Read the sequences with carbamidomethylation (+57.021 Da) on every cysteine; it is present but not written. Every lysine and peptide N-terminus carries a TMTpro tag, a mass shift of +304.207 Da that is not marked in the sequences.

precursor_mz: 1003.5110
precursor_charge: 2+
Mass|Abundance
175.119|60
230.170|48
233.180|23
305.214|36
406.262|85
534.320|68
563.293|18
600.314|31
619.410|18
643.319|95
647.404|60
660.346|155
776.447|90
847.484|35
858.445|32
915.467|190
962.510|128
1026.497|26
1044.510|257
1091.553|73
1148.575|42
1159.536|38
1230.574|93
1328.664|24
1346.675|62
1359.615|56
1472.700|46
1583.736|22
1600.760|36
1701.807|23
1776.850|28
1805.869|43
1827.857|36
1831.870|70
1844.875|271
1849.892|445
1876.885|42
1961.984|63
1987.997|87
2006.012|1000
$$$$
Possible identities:
- TQLEADEGPTPPYQR, probability 0.99
PTMs: only the fixed ones | Chemical formula: C81[13C]7H137N21[15N]2O30 | Theoretical neutral mass: 2005.0077 Da | Mass error: -0.1 ppm | Bonds covered: 11 of 14 | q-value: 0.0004 | Protein: LEM domain-containing protein 2 (LEMD2, A0A9F2R1W0) | Position in protein: 159-173 | Neutral mass: 2005.007 Da
Marked peaks:
m/z 2006.012: p
m/z 1044.510: y9
m/z 915.467: y8
m/z 660.346: y5
m/z 962.510: b6
m/z 643.319: y5-NH3
m/z 1230.574: y11
m/z 776.447: b4
m/z 406.262: b1
m/z 1091.553: b7
m/z 534.320: b2
m/z 1346.675: b10
m/z 647.404: b3
m/z 175.119: y1
m/z 1359.615: y12
m/z 1472.700: y13
m/z 1148.575: b8
m/z 1159.536: y10
m/z 305.214: whole tag
m/z 1600.760: y14
m/z 847.484: b5
m/z 858.445: y7
m/z 1026.497: y9-H2O
m/z 1328.664: b10-H2O
m/z 1583.736: y14-NH3
m/z 619.410: a3
m/z 563.293: y4

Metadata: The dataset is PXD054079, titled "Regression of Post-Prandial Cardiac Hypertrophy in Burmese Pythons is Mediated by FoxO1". The sample analysed here came from Python bivittatus. The sample: material: heart ventricle tissue; mixed: pooled feeding timepoints (TMT multiplex). Protein digestion was performed with trypsin. The instrument in this experiment was Q Exactive HF-X. These are deconvoluted peaks, so an ion of higher charge, the precursor included, can appear at its 1+ m/z.